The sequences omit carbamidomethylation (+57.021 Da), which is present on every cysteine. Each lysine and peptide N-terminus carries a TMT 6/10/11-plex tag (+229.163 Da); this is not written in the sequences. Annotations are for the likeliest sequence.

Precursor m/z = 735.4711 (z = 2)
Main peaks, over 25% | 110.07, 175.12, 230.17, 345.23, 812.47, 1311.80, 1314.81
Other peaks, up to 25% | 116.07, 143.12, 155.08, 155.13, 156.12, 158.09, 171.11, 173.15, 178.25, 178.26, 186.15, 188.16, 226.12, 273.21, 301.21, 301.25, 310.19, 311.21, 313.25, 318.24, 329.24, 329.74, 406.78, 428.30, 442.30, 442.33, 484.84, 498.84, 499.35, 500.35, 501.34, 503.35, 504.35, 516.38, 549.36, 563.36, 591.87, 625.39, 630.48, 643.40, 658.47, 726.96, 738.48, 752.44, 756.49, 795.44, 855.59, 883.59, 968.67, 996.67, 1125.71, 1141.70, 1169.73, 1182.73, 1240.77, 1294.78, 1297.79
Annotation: 175.12 = y1 +R, 345.23 = y3 +GI, 812.47 = y8, 1169.73 = y9 +K, 301.21 = b1 +A, 658.47 = b2 +K, 883.59 = b5 +PGA, 442.30 = b5^2, 996.67 = b6 +I, 498.84 = b6^2, 1125.71 = b7 +E, 563.36 = b7^2, 1182.73 = b8 +G, 591.87 = b8^2, 158.09 = y1-NH3, 795.44 = y8-NH3, 273.21 = a1, 630.48 = a2, 855.59 = a5, 968.67 = a6, 726.96 = precursor-NH3^2, 226.12 = internal PGA, 230.17 = intact tag
Candidates, best first:
#1 AKPGAIEGIR (confidence 99%)
PTMs: only the fixed ones; Formula: C60[13C]8H118N16[15N]2O17; Monoisotopic mass: 1468.9131 Da; Species: Desulfitobacterium hafniense; Observed mass: 1468.928 Da

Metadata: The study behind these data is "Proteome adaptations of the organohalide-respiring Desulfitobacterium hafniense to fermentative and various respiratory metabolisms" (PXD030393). The biological material was derived from Desulfitobacterium hafniense DCB-2. Sample conditions: strain: DCB-2; material: cells; extract: OFF-Gel peptide fraction; fraction: 12. The digestion used trypsin. Instrument: Orbitrap Fusion Lumos; fragmentation: HCD.